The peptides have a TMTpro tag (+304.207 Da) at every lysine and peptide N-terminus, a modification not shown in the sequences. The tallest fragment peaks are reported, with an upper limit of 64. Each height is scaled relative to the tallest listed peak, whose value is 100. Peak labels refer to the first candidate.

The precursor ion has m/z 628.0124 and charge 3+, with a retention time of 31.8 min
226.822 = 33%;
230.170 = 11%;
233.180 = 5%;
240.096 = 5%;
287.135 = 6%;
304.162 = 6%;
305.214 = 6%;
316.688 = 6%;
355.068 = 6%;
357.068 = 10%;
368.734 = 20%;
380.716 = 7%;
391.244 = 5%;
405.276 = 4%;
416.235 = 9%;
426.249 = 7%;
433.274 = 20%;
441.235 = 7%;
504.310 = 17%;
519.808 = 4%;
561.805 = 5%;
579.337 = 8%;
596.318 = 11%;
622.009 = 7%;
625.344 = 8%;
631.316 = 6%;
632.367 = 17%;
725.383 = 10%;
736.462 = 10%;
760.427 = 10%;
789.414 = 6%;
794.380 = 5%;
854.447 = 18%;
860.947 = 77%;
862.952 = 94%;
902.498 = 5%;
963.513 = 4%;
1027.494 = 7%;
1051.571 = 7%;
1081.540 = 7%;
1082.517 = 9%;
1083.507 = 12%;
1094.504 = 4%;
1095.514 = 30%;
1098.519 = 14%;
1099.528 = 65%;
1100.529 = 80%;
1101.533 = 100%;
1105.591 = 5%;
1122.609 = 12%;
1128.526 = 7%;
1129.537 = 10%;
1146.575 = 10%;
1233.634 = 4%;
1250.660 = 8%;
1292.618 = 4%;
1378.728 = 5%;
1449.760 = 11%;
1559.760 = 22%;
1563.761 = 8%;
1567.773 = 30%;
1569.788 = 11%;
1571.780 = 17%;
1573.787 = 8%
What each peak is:
- y2-NH3, 287.135
- y2, 304.162
- cleaved tag, 305.214
- y3^2+, 368.734
- a1, 405.276
- y4^2+, 426.249
- b1, 433.274
- b2, 504.310
- y7^2+, 561.805
- parent-H2O^3+, 622.009
- b3, 632.367
- y10^2+, 725.383
- y3, 736.462
- b4, 760.427
- b6, 902.498
- y5-NH3, 963.513
- y6, 1051.571
- y7-NH3, 1105.591
- y7, 1122.609
- b8-NH3, 1129.537
- b8, 1146.575
- y8-NH3, 1233.634
- y8, 1250.660
- y9, 1378.728
- y10, 1449.760
Possible sequences:
* QAQQAAEDKER [99%]
Modifications: only the fixed ones
Calculated mass: 1881.0201 Da
Intensity explained: 22%
Bond coverage: 9 of 10
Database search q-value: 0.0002
Protein's organism: Bdellovibrio bacteriovorus
Neutral mass: 1881.015 Da

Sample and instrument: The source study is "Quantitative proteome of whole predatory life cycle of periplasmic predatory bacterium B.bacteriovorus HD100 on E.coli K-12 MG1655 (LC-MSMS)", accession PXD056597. The sample originates from Bdellovibrio bacteriovorus HD100. Conditions of this sample: strain: HD100 and K-12 MG1655; material: cell pellet; genotype: wild type; medium: Ca/HEPES buffer. Digest: trypsin. The instrument used was Orbitrap Fusion Lumos.